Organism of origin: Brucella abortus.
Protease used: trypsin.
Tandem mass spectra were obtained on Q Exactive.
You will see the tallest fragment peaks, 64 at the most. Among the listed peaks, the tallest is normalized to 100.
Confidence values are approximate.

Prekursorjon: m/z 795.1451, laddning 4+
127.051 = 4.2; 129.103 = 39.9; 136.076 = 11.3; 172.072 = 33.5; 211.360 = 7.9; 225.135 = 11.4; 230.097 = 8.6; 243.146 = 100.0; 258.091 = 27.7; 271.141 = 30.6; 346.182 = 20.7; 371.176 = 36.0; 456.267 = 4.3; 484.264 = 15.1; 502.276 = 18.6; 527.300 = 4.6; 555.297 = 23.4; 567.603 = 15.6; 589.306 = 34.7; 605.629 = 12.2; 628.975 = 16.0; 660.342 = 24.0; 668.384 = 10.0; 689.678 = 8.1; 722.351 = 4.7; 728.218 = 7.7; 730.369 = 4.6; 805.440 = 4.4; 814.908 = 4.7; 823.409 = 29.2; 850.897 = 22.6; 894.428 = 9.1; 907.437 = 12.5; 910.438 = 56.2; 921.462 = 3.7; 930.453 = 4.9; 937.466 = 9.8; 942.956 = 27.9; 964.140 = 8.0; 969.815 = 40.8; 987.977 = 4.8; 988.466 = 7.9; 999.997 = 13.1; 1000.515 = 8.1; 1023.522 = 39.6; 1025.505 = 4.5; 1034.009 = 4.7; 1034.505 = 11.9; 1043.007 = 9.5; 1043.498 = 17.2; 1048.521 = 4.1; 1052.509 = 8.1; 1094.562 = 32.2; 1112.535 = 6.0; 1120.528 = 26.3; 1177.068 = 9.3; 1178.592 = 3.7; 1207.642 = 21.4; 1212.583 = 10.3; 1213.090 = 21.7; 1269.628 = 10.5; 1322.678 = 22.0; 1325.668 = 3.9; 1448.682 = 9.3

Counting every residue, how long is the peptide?
A total of 33 residues.

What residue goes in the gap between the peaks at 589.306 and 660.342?
Between the peaks lies a gap of 71.036, matching alanine (A), for which the residue mass is 71.037.

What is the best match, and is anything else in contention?
GGGVPC[Carbamidomethyl]LIAIHQDASGNAHDLALSYASGVGGGR (prob. 0.99)

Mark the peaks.
136.076 imm. Y | 172.072 b(3)+ | 230.097 int(PC[Carbamidomethyl]-CO) | 243.146 a(4)+ | 258.091 int(PC[Carbamidomethyl]) | 271.141 b(4)+ | 346.182 y(4)+ | 371.176 int(PC[Carbamidomethyl]L) | 502.276 y(6)+ | 555.297 int(PC[Carbamidomethyl]LIA) | 589.306 y(7)+ | 660.342 y(8)+ | 668.384 int(PC[Carbamidomethyl]LIAI) | 730.369 y(15)++ | 823.409 y(9)+ | 910.438 y(10)+ | 921.462 y(20)-H2O++ | 930.453 y(20)++ | 937.466 y(28)+++ | 969.815 y(29)+++ | 987.977 y(21)++ | 1023.522 y(11)+ | 1043.498 y(22)-NH3++ | 1094.562 y(12)+ | 1120.528 y(23)++ | 1177.068 y(24)++ | 1207.642 y(13)+ | 1212.583 y(25)++ | 1213.090 y(25)++ isotope | 1322.678 y(14)+ | 1325.668 y(27)++